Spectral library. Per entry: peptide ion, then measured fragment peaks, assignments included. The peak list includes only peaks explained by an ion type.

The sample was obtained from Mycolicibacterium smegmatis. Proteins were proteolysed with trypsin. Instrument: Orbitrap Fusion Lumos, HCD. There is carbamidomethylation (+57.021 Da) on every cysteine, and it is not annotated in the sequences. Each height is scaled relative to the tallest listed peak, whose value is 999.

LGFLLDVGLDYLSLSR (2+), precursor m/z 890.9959
175.118 96 y1
205.096 49 int GF
261.159 43 int FL
262.151 61 y2
318.180 734 b3
328.184 38 int LDV
342.201 44 int LLD
375.234 53 y3
403.269 216 a4
431.264 233 b4
462.266 164 y4
516.353 113 a5
544.348 85 b5
575.348 60 y5
659.374 98 b6
738.411 361 y6
834.458 64 y15 2+
853.439 243 y7
966.521 179 y8
1023.542 999 y9
1122.610 411 y10
1237.637 535 y11
1350.720 294 y12
1463.816 59 y13
Reliability: near certain

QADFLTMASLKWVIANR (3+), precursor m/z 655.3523
159.091 90 immonium W
172.107 88 a2
175.118 86 y1
183.075 64 b2-NH3
242.185 91 int LK
297.119 77 b3-H2O
298.102 138 b3-NH3
360.197 131 y3
443.764 129 y7 2+
445.172 123 b4-NH3
473.281 381 y4
543.822 123 y9 2+
572.349 552 y5
579.339 133 y10 2+
579.844 166 y10 2+ iso1
644.859 240 y11 2+
649.346 829 precursor-H2O 3+
695.385 839 y12 2+
751.925 320 y13 2+
752.429 463 y13 2+ iso1
758.427 999 y6
789.360 70 b7-H2O
825.465 187 y14 2+
860.390 125 b8-H2O
882.971 245 y15 2+
886.522 316 y7
947.427 148 b9-H2O
999.603 113 y8
1086.635 157 y9
1087.641 183 y9 iso1
1157.671 165 y10
Reliability: near certain

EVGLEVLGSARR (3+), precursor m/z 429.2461
175.118 239 y1
201.122 438 a2
211.106 121 b2-H2O
229.117 103 b2
273.658 127 y5 2+
300.154 158 int GLE
330.200 251 y6 2+
379.734 488 y7 2+
435.249 374 y8-H2O 2+
444.255 999 y8 2+
529.307 968 y10 2+
546.308 110 y5
642.368 92 y6-NH3
659.389 79 y6
Reliability: near certain

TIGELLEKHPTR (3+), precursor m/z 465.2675
187.143 999 a2
215.138 173 b2
300.154 46 int IGE
373.218 53 y3
440.753 30 y7 2+
497.293 42 y8 2+
510.277 75 y4
590.326 178 y10 2+
638.370 44 y5
767.412 49 y6
880.495 34 y7
Reliability: very likely